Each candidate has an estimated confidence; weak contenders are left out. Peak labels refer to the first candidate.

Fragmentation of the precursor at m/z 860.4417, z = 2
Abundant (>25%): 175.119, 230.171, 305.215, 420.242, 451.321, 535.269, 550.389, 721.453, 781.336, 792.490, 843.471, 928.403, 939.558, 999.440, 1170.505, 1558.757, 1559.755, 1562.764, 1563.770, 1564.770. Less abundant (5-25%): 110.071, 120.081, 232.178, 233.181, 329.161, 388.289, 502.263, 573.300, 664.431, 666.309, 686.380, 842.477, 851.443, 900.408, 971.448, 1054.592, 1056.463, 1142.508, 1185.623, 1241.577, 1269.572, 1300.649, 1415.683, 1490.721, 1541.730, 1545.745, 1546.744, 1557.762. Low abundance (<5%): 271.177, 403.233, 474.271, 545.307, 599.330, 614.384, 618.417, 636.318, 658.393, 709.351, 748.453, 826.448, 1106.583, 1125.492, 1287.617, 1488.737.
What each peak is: 451.321: y1 +K(+304.21) | 550.389: y2 +V | 664.431: y3 +N | 721.453: y4 +G | 792.490: y5 +A | 939.558: y6 +F | 1054.592: y7 +D | 1185.623: y8 +M | 1300.649: y9 +D | 420.242: b1 +(+304.21)-D | 535.269: b2 +D | 666.309: b3 +M | 781.336: b4 +D | 928.403: b5 +F | 999.440: b6 +A | 1056.463: b7 +G | 1170.505: b8 +N | 1269.572: b9 +V | 900.408: a5 | 971.448: a6 | 1142.508: a8 | 1241.577: a9 | 851.443: precursor-H2O++ | 120.081: imm. F | 305.215: tag ion
Peptide call: (+304.21)-DDMDFAGNVK(+304.21)
Chance of being right: 90%
Chemical formula: C62[13C]14H120N14[15N]4O24S
Mass error: -6.2 ppm
Share of listed intensity explained: 60%
Bonds covered: 9 of 9
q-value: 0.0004
Source protein: CCAAT/enhancer-binding protein zeta (CEBPZ, Q03701)
Residues: 862-871
Taxon: Homo sapiens

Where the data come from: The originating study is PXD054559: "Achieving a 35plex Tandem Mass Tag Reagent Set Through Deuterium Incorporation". Species: Homo sapiens. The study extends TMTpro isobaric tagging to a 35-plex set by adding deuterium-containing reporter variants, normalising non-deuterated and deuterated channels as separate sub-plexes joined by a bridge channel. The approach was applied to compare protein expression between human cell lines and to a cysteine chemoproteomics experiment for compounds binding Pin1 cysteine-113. Recorded for this sample: material: cells. Proteins were digested with trypsin. Frag. method: HCD.